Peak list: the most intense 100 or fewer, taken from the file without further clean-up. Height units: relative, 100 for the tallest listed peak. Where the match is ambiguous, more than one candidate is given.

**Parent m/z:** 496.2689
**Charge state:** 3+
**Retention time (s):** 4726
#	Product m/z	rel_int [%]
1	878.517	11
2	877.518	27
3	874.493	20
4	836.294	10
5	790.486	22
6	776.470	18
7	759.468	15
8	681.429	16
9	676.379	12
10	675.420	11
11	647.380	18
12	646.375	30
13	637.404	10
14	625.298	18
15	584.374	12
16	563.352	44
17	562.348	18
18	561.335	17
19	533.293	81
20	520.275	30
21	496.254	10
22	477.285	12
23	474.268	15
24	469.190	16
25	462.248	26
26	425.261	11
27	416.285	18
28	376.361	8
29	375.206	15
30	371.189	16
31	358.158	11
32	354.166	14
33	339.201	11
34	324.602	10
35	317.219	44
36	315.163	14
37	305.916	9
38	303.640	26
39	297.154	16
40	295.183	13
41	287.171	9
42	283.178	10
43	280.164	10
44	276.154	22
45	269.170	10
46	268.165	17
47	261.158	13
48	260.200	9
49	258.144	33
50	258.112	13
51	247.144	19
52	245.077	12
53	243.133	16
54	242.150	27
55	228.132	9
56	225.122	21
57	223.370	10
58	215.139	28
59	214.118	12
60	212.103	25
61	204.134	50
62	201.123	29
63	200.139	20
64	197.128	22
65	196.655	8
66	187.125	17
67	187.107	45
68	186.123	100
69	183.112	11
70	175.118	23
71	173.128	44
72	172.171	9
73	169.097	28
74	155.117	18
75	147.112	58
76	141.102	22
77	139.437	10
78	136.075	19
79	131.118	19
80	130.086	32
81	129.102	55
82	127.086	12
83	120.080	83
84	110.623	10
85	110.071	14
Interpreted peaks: 147.11 = y1 +K, 276.15 = y2 +E, 462.25 = y3 +K[+58.0055], 533.29 = y4 +A, 646.38 = y5 +L, 759.47 = y6 +L, 874.49 = y7 +D, 242.15 = b2 +IQ, 371.19 = b3 +E, 129.10 = y1-H2O, 130.09 = y1-NH3, 258.14 = y2-H2O, 225.12 = b2-NH3, 354.17 = b3-NH3, 358.16 = internal LED, 647.38 = y5 M+1
Sequence: IQELEDLLAK[+58.0055]EK [75%]; or another sequence or form [25%]
Observed mass: 1485.785 Da

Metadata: The study covers Caenorhabditis elegans and Homo sapiens. Digestion was done with trypsin. Fragmentation was carried out by HCD, with Q Exactive HF as the instrument.